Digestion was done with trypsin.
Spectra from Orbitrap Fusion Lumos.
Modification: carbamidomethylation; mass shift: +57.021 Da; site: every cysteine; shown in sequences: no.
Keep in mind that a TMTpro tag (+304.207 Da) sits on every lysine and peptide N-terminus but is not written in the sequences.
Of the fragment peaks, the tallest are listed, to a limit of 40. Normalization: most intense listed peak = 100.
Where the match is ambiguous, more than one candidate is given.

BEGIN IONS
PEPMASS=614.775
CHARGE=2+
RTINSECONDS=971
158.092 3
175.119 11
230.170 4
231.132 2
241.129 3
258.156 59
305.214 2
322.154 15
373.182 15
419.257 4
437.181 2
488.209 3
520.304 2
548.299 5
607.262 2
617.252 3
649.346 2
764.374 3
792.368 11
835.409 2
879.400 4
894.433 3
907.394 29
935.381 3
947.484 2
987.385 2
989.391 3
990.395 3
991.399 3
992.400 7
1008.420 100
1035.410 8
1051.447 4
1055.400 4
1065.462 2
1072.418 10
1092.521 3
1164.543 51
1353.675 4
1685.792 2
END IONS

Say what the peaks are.
| m/z | ion |
|---|---|
| 175.119 | y1 +R |
| 322.154 | y2 +M(ox) |
| 437.181 | y3 +D |
| 419.257 | b1 +N |
| 548.299 | b2 +E |
| 792.368 | b4 +ED |
| 907.394 | b5 +D |
| 158.092 | y1-NH3 |
| 258.156 | y2-CH4SO |
| 373.182 | y3-CH4SO |
| 488.209 | y4-CH4SO |
| 617.252 | y5-CH4SO |
| 520.304 | a2 |
| 649.346 | a3 |
| 764.374 | a4 |
| 879.400 | a5 |
| 305.214 | tag ion |

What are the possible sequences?
1. NEEDDM(ox)R [0.99]

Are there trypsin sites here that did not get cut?
No, none.

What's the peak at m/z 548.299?
m/z 548.299 represents b2, namely the first 2 residues (NE), charge 1+.

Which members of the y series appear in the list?
y1, y2 and y3.